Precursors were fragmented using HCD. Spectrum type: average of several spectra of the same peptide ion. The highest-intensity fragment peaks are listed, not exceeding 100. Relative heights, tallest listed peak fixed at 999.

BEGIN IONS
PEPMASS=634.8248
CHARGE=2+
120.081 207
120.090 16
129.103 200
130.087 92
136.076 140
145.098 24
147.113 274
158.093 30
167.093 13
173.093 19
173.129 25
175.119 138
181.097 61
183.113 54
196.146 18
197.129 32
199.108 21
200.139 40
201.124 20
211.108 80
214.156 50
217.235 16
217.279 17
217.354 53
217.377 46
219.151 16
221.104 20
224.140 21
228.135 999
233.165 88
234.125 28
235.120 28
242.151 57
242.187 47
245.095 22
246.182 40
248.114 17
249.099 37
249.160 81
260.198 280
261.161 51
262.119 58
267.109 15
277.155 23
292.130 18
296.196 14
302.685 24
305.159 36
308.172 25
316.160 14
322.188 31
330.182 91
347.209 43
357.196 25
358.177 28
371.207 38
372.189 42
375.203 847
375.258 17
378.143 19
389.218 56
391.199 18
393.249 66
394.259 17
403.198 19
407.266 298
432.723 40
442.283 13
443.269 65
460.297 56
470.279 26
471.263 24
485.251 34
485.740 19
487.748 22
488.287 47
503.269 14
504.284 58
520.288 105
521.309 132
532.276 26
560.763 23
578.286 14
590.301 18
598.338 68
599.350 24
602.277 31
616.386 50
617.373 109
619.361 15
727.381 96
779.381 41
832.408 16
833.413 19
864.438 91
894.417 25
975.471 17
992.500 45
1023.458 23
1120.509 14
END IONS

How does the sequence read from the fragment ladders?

The precursor has m/z 634.8248 and charge 2+, which gives a neutral mass of 1267.635 Da.

y series, reading in from the C-terminus, initial value water plus a proton (19.018):
y1 175.119: +156.101 = R
y2 322.188: +147.069 = F
y3 485.251: +163.063 = Y
y4 598.338: +113.087 = L/I
y5 727.381: +129.043 = E
y6 864.438: +137.057 = H
y7 992.500: +128.062 = Q
Delta mass, final y ion to intact peptide (MH+): 276.14 = a gap (could be L/I + Y, in either order)

These singly charged ions give only part of the sequence: (276.14 Da)QHELYFR. Each L may be isoleucine.

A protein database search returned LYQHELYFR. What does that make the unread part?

276.14 = LY (calculated 276.147)
Whole peptide: calculated 1267.635 Da, measured 1267.635.

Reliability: 0.99
Explained peaks: y1 175.119, y2 322.188, y3 485.251, y4 598.338, y5 727.381, y6 864.438, y6²⁺ 432.723, y7 992.500, y8²⁺ 578.286, b2 277.155, y1-NH3 158.093, y2-NH3 305.159, y7-NH3 975.471, y7-H2O²⁺ 487.748, a2 249.160, imm. F 120.081, imm. Y 136.076, y4 13C 599.350